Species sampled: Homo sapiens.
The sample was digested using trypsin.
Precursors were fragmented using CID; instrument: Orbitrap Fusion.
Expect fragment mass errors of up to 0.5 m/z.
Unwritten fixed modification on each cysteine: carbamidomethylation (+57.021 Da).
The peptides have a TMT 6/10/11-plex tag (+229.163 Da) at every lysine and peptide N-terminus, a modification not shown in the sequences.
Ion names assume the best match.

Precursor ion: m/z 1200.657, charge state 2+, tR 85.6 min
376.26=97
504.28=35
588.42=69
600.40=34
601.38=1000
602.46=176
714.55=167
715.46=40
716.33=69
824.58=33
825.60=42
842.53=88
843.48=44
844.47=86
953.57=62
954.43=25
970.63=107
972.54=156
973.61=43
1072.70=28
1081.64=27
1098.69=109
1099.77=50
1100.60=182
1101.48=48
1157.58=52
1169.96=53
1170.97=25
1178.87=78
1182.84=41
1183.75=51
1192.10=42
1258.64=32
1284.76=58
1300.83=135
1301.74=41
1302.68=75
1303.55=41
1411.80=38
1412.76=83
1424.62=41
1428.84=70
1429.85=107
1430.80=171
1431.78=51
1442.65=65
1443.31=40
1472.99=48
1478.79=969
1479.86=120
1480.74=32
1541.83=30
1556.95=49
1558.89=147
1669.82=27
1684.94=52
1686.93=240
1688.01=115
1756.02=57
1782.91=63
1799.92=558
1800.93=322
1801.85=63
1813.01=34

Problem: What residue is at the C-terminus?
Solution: That is lysine (K).

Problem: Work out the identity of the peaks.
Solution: 376.26: y_1 | 504.28: y_2 | 601.38: y_3 | 714.55: y_4 | 842.53: y_5 | 970.63: y_6 | 1098.69: y_7 | 600.40: y_8 2+ | 1300.83: y_9 | 1428.84: y_10 | 1556.95: y_11 | 1684.94: y_12 | 1813.01: y_13 | 588.42: b_3 | 716.33: b_4 | 844.47: b_5 | 972.54: b_6 | 1100.60: b_7 | 1302.68: b_9 | 1430.80: b_10 | 1558.89: b_11 | 1686.93: b_12 | 1799.92: b_13 | 824.58: y_5-H2O | 825.60: y_5-NH3 | 953.57: y_6-NH3 | 1081.64: y_7-NH3 | 1411.80: y_10-NH3 | 1183.75: b_8-H2O | 1284.76: b_9-H2O | 1412.76: b_10-H2O | 1541.83: b_11-NH3 | 1669.82: b_12-NH3 | 1782.91: b_13-NH3 | 1072.70: a_7 | 602.46: y_3 iso1 | 715.46: y_4 iso1 | 843.48: y_5 iso1 | 954.43: y_6-NH3 iso1 | 973.61: b_6 iso1 | 1099.77: y_7 iso1 | 1101.48: b_7 iso1 | 1301.74: y_9 iso1 | 1303.55: b_9 iso1 | 1431.78: b_10 iso1 | 1688.01: b_12 iso1 | 1800.93: b_13 iso1

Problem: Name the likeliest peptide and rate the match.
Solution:
1. VMQQQQQTTQQQLPQK [99%]

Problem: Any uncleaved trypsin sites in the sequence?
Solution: Zero missed sites.

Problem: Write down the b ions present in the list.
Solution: b3, b4, b5, b6, b7, b9, b10, b11, b12 and b13.